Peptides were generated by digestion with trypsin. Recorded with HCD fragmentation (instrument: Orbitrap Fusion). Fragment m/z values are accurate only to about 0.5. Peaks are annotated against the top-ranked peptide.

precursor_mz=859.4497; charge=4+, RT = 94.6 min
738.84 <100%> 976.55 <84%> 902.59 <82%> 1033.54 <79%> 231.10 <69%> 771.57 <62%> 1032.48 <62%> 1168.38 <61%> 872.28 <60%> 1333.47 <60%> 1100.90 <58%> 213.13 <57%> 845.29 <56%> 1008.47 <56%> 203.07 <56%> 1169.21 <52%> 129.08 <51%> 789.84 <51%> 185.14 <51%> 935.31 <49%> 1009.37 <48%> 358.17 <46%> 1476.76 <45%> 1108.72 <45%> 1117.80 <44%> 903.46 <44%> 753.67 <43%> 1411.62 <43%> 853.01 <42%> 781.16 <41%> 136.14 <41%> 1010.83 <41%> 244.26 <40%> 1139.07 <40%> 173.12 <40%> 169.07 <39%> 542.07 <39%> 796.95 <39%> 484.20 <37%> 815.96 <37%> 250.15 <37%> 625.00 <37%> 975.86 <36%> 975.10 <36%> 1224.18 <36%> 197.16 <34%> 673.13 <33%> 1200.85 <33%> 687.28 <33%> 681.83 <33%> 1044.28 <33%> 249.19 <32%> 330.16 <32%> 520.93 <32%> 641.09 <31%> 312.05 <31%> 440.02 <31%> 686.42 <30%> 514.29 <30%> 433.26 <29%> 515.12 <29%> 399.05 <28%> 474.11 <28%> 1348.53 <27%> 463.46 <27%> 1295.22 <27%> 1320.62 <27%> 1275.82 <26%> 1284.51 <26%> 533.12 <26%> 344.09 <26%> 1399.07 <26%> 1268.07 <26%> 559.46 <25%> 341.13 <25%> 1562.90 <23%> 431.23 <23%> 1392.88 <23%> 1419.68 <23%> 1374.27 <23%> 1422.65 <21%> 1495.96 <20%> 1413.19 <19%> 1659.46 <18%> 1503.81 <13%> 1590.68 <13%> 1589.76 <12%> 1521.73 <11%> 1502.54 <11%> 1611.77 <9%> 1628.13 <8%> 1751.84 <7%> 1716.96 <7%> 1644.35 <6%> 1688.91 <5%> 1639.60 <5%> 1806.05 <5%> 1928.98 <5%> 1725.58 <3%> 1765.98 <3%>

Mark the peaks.
a2 or y3²⁺ (203.07), b2 (231.10), b3 (330.16), b4 (431.23), y4 (533.12), b8 (771.57), y16²⁺ (902.59), y17²⁺ (975.86), b20²⁺ (1008.47), y18²⁺ (1032.48), b21²⁺ (1044.28), y20²⁺ (1117.80), y21²⁺ (1168.38), y23²⁺ (1275.82), y11 (1348.53), y12 (1419.68), y13 (1476.76), y14 (1589.76), y14 isotope (1590.68)

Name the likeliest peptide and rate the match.
MVVTAIGVNSQTGIIFTLLGAGENEEEKEKEK
P(correct): 99%
Alternative assignments: -

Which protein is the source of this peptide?
Calcium-transporting ATPase (atp2b1.S, A0A8J0UXS3), residues 270 to 301 (other genes whose proteins hold it: 3).

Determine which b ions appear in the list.
b2, b3, b4, b8, b20 and b21.

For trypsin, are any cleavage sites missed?
Yes, 2; the enzyme did not cut after K28 and K30.

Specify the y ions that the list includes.
y4, y11, y12, y13, y14, y16, y17, y18, y20, y21 and y23.